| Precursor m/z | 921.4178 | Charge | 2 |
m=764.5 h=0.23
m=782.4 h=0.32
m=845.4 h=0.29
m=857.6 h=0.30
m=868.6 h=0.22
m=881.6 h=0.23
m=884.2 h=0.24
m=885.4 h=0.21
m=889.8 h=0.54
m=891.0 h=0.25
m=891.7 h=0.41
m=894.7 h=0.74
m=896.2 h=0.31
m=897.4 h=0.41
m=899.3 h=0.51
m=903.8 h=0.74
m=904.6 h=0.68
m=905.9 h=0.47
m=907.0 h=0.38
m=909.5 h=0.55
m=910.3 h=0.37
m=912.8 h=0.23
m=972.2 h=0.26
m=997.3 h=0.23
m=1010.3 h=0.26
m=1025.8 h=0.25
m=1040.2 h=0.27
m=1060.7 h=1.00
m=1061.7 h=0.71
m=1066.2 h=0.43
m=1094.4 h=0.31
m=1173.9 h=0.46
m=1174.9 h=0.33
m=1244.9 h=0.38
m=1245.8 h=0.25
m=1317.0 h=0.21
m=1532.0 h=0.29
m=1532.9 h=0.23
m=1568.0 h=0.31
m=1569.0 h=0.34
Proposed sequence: YM(ox)SEAALGDANEDAIKQ (prob. 45%); none of these (prob. 55%)
Ion assignments: 764.5 b7-H2O | 782.4 b7 | 912.8 parent-H2O²⁺ | 1025.8 b10 | 1060.7 y10 | 1061.7 y10 13C | 1173.9 y11 | 1174.9 y11 13C | 1244.9 y12 | 1245.8 y12 13C | 1532.0 y15 | 1532.9 y15 13C | 1568.0 b15 | 1569.0 b15 13C

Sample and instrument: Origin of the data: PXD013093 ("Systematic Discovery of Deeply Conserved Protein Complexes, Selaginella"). The sample analysed here came from Selaginella moellendorffii. Conditions of this sample: run type: fraction series; material: green tissue; extract: native protein extract, size exclusion chromatography; fraction: SEC fraction 20. Proteolysis: trypsin. Spectrometer: Orbitrap Fusion Lumos. The fragment scans are low resolution (about ±0.5 m/z).